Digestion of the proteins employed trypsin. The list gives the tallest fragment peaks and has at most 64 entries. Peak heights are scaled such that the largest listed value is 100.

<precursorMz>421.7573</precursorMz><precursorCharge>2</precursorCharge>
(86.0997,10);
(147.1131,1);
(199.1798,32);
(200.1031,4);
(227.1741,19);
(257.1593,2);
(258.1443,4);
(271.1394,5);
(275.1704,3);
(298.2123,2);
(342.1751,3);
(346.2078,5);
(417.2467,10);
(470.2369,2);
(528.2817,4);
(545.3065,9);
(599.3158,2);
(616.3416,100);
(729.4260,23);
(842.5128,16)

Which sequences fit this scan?
LLAQAAQK, probability 0.99

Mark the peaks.
  147.11 y1
  275.17 y2
  346.21 y3
  417.25 y4
  545.31 y5
  616.34 y6
  729.43 y7
  227.17 b2
  298.21 b3
  257.16 y2-H2O
  258.14 y2-NH3
  528.28 y5-NH3
  599.32 y6-NH3
  199.18 a2
  842.51 precursor
  200.10 internal-AQ
  271.14 internal-AQA
  342.18 internal-AQAA

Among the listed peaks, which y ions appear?
y1, y2, y3, y4, y5, y6 and y7.

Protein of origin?
Chaperone protein DnaK (dnaK, P55994, Helicobacter pylori), residues 586 to 593.

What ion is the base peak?
That's y6 at m/z 616.3416, in other words the last 6 residues (AQAAQK), charge 1+.